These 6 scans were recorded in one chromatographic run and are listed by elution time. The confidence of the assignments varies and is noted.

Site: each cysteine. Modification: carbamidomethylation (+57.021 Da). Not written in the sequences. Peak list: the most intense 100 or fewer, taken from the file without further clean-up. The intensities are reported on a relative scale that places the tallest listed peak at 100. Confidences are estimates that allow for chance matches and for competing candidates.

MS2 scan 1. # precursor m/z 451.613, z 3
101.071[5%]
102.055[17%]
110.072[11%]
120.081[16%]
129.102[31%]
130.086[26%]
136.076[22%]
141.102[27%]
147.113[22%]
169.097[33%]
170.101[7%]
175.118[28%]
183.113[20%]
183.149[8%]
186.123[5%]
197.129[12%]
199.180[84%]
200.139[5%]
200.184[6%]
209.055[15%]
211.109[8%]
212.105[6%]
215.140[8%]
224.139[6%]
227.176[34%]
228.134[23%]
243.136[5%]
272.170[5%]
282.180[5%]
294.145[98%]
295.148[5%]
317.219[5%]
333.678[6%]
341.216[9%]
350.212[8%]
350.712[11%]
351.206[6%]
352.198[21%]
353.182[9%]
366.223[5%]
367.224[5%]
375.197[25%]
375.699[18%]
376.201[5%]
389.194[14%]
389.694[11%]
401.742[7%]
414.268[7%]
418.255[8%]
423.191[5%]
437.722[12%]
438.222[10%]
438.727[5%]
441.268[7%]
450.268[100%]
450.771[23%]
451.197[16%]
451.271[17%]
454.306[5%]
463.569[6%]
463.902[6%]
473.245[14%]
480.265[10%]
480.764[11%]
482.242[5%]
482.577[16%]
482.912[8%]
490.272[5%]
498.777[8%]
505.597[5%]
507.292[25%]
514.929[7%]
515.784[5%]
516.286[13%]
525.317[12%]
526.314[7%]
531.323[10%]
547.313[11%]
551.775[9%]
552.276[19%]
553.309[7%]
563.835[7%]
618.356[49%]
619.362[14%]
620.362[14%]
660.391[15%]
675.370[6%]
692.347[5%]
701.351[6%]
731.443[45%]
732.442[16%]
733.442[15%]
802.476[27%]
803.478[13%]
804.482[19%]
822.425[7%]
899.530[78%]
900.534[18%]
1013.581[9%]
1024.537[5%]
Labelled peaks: y1+ 175.118; y4+ 531.323; y5+ 618.356; y6+ 731.443; y6++ 366.223; y7+ 802.476; y7++ 401.742; y8+ 899.530; y9+ 1013.581; y9++ 507.292; y10++ 563.835; b2+ 227.176; b4+ 454.306; y8-H2O++ 441.268; y9-NH3++ 498.777; a2+ 199.180; int(PAL) 282.180; int(LLN) 341.216; a2+ isotope 200.184; y5+ isotope 619.362; y6+ isotope 732.442; y6+ 2nd isotope 733.442; y7+ isotope 803.478; y8+ isotope 900.534
Call: LLLNPALSLKDR
Chance of being right: 0.99
Matched intensity: 33% | Cleavages seen: 8 of 11 | Specificity: one end was not made by the enzyme

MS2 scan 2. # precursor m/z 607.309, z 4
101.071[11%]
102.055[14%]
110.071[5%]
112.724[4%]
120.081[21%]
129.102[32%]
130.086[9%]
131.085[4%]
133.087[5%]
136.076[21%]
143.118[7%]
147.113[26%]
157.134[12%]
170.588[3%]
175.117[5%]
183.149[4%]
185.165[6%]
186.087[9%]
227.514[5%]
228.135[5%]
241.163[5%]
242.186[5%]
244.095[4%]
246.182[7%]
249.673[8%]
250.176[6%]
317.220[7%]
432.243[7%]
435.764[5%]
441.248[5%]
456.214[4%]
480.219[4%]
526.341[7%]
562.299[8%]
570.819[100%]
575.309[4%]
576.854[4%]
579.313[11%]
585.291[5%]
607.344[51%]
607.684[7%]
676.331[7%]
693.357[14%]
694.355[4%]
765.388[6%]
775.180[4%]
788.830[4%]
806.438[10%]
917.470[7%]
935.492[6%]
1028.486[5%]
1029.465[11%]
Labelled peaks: y1+ 147.113; y2+ 246.182; y3+ 317.220; y4+ 432.243; y5+ 579.313; y6+ 693.357; y7+ 806.438; y8++ 480.219; y10++ 585.291; y14++ 765.388; b2+ 242.186; b5+ 526.341; y1-H2O+ 129.102; y1-NH3+ 130.086; y6-NH3+ 676.331; imm. Q 101.071; imm. E 102.055; imm. F 120.081; y6+ isotope 694.355
Call: LKNAVQNESVSSPIELNFDAVK, carrying an aluminium ion in place of three protons (+23.958 Da) at an undetermined site
Chance of being right: 0.90

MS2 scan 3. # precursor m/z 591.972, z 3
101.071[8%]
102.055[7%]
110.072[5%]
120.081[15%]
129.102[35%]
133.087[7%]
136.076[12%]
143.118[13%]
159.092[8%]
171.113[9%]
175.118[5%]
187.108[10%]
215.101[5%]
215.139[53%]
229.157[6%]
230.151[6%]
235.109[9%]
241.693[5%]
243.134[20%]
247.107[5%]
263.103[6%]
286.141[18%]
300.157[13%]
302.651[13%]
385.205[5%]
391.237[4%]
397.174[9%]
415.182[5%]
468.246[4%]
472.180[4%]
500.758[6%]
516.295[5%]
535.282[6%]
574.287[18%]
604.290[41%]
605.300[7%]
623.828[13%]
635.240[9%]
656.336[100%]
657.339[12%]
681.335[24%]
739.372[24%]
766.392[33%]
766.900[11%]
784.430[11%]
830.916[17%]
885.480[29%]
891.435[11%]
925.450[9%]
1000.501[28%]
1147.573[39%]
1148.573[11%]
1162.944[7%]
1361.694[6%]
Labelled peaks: y1+ 175.118; y6+ 656.336; y7+ 784.430; y8+ 885.480; y9+ 1000.501; y9++ 500.758; y10+ 1147.573; y10++ 574.287; y11++ 623.828; y12+ 1361.694; y12++ 681.335; y14++ 766.392; y15++ 830.916; b2+ 243.134; b3+ 300.157; a2+ 215.139; int(GI-CO) 143.118; int(GI) 171.113; int(DV-CO) 187.108; int(DV) 215.101; int(TK) 230.151; int(FD-CO) 235.109; int(FD) 263.103; int(GID) 286.141; int(EGID) 415.182; imm. E 102.055; imm. F 120.081; y6+ isotope 657.339; y14++ isotope 766.900; y10+ isotope 1148.573
Call: LEGIDVFDTKPLD(-h2o)SSR
Chance of being right: 0.45
Other candidates: LEGIDVFDTKPLDS(-h2o)SR (0.20); LEGIDVFDTKPLDSS(-h2o)R (0.20)
The doubt is over which residue is modified.

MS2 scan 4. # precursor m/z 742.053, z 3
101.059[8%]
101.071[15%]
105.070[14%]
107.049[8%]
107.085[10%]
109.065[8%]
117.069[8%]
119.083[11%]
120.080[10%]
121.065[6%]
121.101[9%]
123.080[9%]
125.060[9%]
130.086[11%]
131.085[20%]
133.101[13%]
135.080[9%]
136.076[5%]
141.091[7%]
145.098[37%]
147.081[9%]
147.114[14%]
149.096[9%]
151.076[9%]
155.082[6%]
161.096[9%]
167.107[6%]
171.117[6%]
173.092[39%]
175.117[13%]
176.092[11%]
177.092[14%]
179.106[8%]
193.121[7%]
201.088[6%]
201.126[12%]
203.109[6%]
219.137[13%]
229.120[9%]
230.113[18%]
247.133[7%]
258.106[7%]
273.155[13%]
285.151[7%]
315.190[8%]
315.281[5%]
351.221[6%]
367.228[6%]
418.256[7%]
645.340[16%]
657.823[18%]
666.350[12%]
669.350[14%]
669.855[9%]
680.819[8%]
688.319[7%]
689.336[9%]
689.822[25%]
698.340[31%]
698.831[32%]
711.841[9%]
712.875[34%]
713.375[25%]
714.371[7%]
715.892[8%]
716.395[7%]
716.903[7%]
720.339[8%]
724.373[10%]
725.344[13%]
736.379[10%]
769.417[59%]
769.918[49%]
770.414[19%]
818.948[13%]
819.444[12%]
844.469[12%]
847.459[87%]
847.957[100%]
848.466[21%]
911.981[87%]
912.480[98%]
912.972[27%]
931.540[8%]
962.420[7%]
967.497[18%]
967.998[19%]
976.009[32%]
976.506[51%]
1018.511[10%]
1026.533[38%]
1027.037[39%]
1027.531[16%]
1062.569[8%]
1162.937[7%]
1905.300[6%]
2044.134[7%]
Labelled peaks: y1+ 175.117; y8+ 844.469; y11++ 669.350; y12++ 712.875; y13++ 769.417; y14++ 818.948; y15++ 847.459; y16++ 911.981; y17++ 976.009; y18++ 1026.533; b2+ 173.092; y17-NH3++ 967.497; b2-H2O+ 155.082; a2+ 145.098; precursor-NH3+++ 736.379; imm. Q 101.071; imm. F 120.080; y11++ isotope 669.855; y12++ isotope 713.375; y13++ isotope 769.918; y13++ 2nd isotope 770.414; y14++ isotope 819.444; y15++ isotope 847.957; y15++ 2nd isotope 848.466; y16++ isotope 912.480; y17-NH3++ isotope 967.998; y17++ isotope 976.506; y18++ isotope 1027.037; y18++ 2nd isotope 1027.531
Call: TATQEGVISFW(kyn)RGNTANVIR
Chance of being right: 0.85
Matched intensity: 58% | Cleavages seen: 10 of 19

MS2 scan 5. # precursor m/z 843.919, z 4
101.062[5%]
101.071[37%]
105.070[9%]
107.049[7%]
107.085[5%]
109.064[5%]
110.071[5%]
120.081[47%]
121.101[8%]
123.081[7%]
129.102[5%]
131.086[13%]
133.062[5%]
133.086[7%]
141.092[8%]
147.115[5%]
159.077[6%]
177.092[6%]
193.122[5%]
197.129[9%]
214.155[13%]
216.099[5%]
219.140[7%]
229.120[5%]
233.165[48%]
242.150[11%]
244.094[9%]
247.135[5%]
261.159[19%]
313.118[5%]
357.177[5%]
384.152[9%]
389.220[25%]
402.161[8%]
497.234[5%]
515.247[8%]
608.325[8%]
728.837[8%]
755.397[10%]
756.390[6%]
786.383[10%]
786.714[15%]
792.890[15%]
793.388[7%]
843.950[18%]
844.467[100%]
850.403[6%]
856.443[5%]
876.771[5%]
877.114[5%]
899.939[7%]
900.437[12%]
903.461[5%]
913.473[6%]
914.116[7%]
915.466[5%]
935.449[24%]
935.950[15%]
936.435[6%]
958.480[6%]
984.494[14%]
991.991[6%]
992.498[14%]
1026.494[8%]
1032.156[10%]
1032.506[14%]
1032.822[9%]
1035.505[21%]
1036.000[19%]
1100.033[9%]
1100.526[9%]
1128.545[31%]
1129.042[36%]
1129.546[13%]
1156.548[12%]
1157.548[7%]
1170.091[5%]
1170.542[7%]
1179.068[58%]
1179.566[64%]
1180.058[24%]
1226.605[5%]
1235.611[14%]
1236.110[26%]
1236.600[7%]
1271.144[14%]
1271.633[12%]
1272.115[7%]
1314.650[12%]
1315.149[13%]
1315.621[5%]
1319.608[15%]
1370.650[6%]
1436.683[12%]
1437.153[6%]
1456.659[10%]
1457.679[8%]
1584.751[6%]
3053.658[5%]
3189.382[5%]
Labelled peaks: y1+ 147.115; y6+ 608.325; y7+ 755.397; y8+ 856.443; y9+ 984.494; y11+ 1156.548; y12+ 1319.608; y13+ 1456.659; y13++ 728.837; y14+ 1584.751; y14++ 792.890; y15++ 850.403; y16++ 899.939; y17++ 935.449; y18++ 991.991; y19++ 1035.505; y20++ 1100.033; y21++ 1128.545; y22++ 1179.068; y22+++ 786.383; y23++ 1235.611; y24++ 1271.144; y25++ 1314.650; y25+++ 876.771; b2+ 261.159; b3+ 389.220; b8+ 903.461; y1-H2O+ 129.102; y19-H2O++ 1026.494; y22-NH3++ 1170.542; y23-H2O++ 1226.605; a2+ 233.165; int(SA) 159.077; int(LQ-CO) 214.155; int(QS) 216.099; int(ID) 229.120; int(LQ) 242.150; int(DQ) 244.094; int(QID) 357.177; int(DQSA) 402.161; imm. Q 101.071; imm. H 110.071; imm. F 120.081; y22+++ isotope 786.714; y14++ isotope 793.388; y16++ isotope 900.437; y17++ isotope 935.950; y18++ isotope 992.498; y19++ isotope 1036.000; y20++ isotope 1100.526; y21++ isotope 1129.042; y21++ 2nd isotope 1129.546; y11+ isotope 1157.548; y22++ isotope 1179.566; y22++ 2nd isotope 1180.058; y23++ isotope 1236.110; y25++ isotope 1315.149
Call: FLQIDQSAITGESLAVDKHYGDQTFSSSTVK
Chance of being right: 0.99
Matched intensity: 68% | Cleavages seen: 22 of 30 | Specificity: one end was not made by the enzyme

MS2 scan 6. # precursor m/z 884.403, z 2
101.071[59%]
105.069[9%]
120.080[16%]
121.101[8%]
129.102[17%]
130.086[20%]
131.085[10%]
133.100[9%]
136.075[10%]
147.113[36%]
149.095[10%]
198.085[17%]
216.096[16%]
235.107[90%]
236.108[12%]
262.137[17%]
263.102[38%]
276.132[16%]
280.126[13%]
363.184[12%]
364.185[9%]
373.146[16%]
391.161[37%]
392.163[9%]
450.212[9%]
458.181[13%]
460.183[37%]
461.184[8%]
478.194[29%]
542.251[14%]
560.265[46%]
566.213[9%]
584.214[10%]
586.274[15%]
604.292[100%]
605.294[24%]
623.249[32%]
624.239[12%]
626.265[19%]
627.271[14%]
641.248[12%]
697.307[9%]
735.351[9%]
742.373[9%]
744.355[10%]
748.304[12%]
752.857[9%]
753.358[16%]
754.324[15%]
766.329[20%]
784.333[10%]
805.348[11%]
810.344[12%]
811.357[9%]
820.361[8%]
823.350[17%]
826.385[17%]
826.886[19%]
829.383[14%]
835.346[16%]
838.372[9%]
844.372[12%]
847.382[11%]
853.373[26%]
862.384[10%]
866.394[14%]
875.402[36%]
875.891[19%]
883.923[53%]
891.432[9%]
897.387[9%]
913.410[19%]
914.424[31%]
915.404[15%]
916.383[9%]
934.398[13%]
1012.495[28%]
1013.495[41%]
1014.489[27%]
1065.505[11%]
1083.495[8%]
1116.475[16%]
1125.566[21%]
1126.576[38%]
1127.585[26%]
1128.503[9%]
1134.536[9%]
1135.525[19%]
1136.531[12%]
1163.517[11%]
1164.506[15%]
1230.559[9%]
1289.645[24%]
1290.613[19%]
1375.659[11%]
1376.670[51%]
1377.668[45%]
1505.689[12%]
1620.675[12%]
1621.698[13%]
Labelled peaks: -
Call: no peptide assigned

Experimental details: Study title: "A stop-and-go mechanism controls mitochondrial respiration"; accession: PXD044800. Source species: Saccharomyces cerevisiae. The study asks how assembly of respiratory complex IV and ATP synthase (complex V) is coordinated in yeast mitochondria, identifying the protein Mra1 as a brake on complex IV assembly. Mitochondria from wild-type and knockout yeast were analysed by complexome profiling (blue-native gel slices) and by differential label-free proteomics of triplicate mitochondrial preparations. Mitochondria solubilised in digitonin for blue-native PAGE slices, or in Laemmli buffer for SDS-PAGE sections; in-gel tryptic digestion; nano-LC C18 reversed phase; Orbitrap Exploris 480, positive mode, data-dependent HCD MS/MS, label-free. Sample conditions: material: mitochondria. The digesting enzyme was trypsin. Mass spectrometer: Orbitrap Exploris 480.